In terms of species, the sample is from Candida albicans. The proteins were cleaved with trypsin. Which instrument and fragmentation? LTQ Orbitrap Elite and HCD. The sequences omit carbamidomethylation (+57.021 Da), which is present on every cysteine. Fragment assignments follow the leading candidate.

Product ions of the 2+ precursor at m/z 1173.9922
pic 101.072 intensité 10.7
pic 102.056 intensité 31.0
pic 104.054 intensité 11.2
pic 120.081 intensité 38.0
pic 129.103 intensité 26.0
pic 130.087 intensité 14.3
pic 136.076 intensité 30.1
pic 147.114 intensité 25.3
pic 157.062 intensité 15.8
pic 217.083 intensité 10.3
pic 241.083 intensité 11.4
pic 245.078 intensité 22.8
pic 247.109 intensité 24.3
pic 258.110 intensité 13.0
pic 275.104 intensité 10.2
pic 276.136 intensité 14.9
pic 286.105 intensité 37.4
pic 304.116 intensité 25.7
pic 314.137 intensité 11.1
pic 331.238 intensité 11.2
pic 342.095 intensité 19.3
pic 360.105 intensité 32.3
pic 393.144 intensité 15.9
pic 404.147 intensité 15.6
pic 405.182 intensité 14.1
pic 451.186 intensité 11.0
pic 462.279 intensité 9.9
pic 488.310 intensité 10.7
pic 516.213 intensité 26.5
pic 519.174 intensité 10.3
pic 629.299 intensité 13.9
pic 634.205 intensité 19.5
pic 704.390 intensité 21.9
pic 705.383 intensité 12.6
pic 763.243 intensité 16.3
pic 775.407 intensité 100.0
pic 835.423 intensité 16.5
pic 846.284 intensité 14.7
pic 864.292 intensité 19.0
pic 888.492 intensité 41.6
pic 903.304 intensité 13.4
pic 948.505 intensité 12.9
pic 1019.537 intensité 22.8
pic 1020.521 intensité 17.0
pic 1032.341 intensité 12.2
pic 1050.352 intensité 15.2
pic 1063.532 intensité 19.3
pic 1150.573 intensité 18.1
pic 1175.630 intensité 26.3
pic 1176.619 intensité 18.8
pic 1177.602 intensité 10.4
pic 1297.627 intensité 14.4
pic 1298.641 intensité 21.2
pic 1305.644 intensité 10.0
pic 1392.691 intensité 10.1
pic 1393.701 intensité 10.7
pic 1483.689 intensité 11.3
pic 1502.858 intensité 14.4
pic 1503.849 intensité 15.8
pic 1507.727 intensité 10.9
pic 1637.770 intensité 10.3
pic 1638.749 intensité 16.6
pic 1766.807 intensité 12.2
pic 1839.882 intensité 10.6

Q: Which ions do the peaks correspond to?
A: y1 = 147.11 | y3 = 331.24 | y4 = 462.28 | y7 = 775.41 | y8 = 888.49 | y9 = 1019.54 | y10 = 1150.57 | y11 = 1297.63 | y13 = 1483.69 | b2 = 275.10 | b3 = 404.15 | b4 = 519.17 | b5 = 634.21 | b6 = 763.24 | b7 = 864.29 | b9 = 1050.35 | y1-H2O = 129.10 | y1-NH3 = 130.09 | b7-H2O = 846.28 | b8-H2O = 903.30 | b9-H2O = 1032.34 | a2 = 247.11 | int TD = 217.08 | int ED = 245.08 | int PTD = 314.14 | int EDD-H2O = 342.10 | int EDD = 360.11 | int PTDMA = 516.21 | int PTDMAL = 629.30 | immonium Q = 101.07 | immonium E = 102.06 | immonium M = 104.05 | immonium F = 120.08 | immonium Y = 136.08 | y11 isotope = 1298.64

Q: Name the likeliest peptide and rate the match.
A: [Gln->pyro-Glu]-QYEDDETGEFMMLPTDMALK
Probability correct: 0.90

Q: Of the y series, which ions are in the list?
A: y1, y3, y4, y7, y8, y9, y10, y11 and y13.